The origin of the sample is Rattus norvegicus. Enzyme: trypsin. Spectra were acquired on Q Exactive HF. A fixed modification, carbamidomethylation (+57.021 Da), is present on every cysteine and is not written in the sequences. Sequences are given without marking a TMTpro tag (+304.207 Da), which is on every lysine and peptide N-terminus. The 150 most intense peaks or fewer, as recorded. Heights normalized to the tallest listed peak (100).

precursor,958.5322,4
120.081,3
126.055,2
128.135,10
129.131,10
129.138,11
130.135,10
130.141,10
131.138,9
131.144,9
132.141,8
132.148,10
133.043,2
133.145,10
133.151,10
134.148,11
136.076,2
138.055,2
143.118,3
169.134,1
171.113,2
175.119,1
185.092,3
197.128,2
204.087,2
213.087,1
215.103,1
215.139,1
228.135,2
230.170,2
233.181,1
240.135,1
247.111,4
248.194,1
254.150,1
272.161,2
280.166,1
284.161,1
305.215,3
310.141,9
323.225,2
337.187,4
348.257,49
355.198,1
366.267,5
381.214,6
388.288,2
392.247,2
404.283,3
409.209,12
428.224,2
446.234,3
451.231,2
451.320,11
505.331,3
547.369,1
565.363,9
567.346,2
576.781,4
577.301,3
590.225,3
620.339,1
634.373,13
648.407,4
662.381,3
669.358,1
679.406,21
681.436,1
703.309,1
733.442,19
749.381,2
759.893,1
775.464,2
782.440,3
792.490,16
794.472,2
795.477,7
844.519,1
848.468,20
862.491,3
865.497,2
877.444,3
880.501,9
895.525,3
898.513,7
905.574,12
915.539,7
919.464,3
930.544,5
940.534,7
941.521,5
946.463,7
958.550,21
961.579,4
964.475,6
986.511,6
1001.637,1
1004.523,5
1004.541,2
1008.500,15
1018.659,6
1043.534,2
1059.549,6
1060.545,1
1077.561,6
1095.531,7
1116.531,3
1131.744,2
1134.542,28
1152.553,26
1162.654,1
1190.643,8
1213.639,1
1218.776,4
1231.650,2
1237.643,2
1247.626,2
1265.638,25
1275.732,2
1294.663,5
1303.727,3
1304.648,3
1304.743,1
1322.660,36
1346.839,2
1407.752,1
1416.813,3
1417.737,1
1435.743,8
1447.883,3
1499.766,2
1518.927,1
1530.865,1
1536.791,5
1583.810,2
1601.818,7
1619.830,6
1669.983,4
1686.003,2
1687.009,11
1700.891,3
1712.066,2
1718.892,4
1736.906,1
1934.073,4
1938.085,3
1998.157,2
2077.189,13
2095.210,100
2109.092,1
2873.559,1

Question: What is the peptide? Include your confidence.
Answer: SLEVDCSGLGLTTVPPDVPAATQSLLLLNNK (confidence 99%)

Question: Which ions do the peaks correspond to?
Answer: reporter ion at 128.135, reporter ion at 129.131, reporter ion at 129.138, reporter ion at 130.135, reporter ion at 130.141, reporter ion at 131.138, reporter ion at 131.144, reporter ion at 132.141, reporter ion at 132.148, imm C(cam) at 133.043, reporter ion at 133.145, reporter ion at 133.151, reporter ion at 134.148, internal-GL-CO at 143.118, internal-VP-CO at 169.134, internal-GL at 171.113, internal-PD-CO at 185.092, internal-VP at 197.128, internal-PD at 213.087, internal-VD at 215.103, internal-LT at 215.139, internal-LN at 228.135, internal-PAA at 240.135, internal-GLT-H2O at 254.150, internal-GLT at 272.161, intact tag at 305.215, internal-PPD at 310.141, b1 at 392.247, internal-VPPD at 409.209, y1 at 451.320, b2 at 505.331, y2 at 565.363, internal-PPDVPA at 577.301, b3 at 634.373, y3-NH3 at 662.381, y3 at 679.406, b4 at 733.442, y4-NH3 at 775.464, y4 at 792.490, y12++ at 795.477, b5 at 848.468, y5 at 905.574, y6-NH3 at 1001.637, b6 at 1008.500, y6 at 1018.659, b7 at 1095.531, y7 at 1131.744, b8-H2O at 1134.542, b8 at 1152.553, y8 at 1218.776, a9 at 1237.643, b9-H2O at 1247.626, b9 at 1265.638, a10 at 1294.663, b10-H2O at 1304.648, b10 at 1322.660, y9 at 1346.839, a11 at 1407.752, b11-H2O at 1417.737, b11 at 1435.743, y10 at 1447.883, y11 at 1518.927, b12 at 1536.791, b13-H2O at 1619.830, y13-NH3 at 1669.983, y13 at 1687.009, b14-H2O at 1718.892, b14 at 1736.906, y16 at 1998.157, y17-H2O at 2077.189, y17 at 2095.210